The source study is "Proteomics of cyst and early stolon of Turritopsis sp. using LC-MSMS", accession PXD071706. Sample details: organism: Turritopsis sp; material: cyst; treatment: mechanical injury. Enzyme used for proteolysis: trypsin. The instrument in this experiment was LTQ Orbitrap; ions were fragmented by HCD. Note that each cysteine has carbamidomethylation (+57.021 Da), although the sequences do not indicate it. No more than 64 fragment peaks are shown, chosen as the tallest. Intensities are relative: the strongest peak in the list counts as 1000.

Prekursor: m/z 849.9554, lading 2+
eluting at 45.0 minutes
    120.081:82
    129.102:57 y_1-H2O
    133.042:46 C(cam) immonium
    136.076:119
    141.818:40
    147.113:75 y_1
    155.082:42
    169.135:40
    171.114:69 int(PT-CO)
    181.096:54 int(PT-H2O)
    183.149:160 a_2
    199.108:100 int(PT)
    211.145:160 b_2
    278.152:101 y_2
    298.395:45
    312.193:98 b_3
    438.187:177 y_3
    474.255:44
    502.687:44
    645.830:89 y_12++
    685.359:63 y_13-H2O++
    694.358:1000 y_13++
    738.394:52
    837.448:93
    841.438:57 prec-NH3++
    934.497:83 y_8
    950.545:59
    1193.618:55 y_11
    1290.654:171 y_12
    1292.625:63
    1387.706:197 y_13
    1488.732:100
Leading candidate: IPTPPSTAGVQVICMK
Certainty: 99%
Chemical formula: C74H127N19O22S2; Calculated mass: 1697.8844 Da; Cleavages seen: 8 of 15; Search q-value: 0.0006; Measured neutral mass: 1697.896 Da; Residues the ladder does not order: I1-P2, S6-A8, G9-I13